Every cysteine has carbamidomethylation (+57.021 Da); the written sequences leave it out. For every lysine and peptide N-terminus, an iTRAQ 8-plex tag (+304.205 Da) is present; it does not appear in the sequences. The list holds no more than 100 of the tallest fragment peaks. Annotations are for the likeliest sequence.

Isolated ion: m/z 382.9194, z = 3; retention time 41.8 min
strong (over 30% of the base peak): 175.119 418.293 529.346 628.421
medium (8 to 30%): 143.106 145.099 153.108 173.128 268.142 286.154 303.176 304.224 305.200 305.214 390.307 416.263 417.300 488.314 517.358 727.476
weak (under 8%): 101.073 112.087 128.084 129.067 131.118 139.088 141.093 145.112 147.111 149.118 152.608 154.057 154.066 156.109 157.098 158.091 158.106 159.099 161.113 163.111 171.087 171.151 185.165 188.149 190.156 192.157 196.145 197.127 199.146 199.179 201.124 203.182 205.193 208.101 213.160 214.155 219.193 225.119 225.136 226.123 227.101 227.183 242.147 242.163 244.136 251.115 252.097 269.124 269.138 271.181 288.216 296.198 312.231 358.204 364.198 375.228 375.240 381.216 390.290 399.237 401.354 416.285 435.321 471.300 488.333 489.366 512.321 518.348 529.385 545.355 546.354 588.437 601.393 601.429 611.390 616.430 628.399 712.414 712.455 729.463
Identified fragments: y1 +R = 175.119; y3 +SL = 375.240; y4 +L = 488.314; y5 +I = 601.393; y6 +Q = 729.463; b1 +L = 418.293; b2 +Q = 546.354; y1-NH3 = 158.091; y2-NH3 = 271.181; y3-NH3 = 358.204; y4-NH3 = 471.300; a1 = 390.307; immonium R-NH3 = 112.087; intact tag = 305.214
Likeliest peptide: LQILSLR - 0.95
Modifications: only the fixed ones
Elemental formula: C45[13C]7H95N14[15N]O13
Monoisotopic mass: 1145.7439 Da
Bonds covered: 5 of 6
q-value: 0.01
Taxon: Felis catus
Neutral mass: 1145.736 Da
Order not fixed by the main ion series: S5-L6

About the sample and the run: Sample source (organism): Felis catus. Experimental condition: time: 7 days post-infection. Digest: trypsin. The peptides were measured on TripleTOF 5600.